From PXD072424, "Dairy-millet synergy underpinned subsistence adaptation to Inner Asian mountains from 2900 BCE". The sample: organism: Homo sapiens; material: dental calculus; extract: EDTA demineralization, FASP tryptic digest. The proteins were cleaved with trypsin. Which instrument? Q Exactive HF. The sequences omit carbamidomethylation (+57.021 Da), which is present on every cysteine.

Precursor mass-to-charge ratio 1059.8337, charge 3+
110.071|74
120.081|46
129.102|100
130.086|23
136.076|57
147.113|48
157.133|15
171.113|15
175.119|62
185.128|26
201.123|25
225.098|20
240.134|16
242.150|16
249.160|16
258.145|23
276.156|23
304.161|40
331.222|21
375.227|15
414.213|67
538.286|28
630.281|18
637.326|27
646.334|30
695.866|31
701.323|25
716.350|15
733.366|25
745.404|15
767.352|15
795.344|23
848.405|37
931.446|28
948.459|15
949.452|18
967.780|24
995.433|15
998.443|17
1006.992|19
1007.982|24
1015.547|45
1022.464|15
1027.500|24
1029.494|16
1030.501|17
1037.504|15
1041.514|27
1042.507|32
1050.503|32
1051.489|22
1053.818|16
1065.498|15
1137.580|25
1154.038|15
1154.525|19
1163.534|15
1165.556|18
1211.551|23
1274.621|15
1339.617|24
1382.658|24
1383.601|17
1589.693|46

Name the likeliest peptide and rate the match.
- LYHSEAFTVN[+0.9840]FGDTEEAKKQ[+0.9840]INDYVEK 95%

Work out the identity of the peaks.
{"y1": 147.113, "y2": 276.156, "y3": 375.227, "y4": 538.286, "y6": 767.352, "y9": 1137.580, "y12++": 733.366, "y17++": 1007.982, "y18++": 1065.498, "y20++": 1165.556, "y22++": 1274.621, "y24++": 1382.658, "y25+++": 967.780, "b3": 414.213, "b5": 630.281, "b6": 701.323, "b7": 848.405, "b8": 949.452, "b10": 1163.534, "y1-H2O": 129.102, "y1-NH3": 130.086, "y2-H2O": 258.145, "b8-H2O": 931.446, "b9-H2O": 1030.501, "a2": 249.160, "precursor-H2O+++": 1053.818, "int TV": 201.123, "int HS": 225.098, "immonium H": 110.071, "immonium F": 120.081, "immonium Y": 136.076}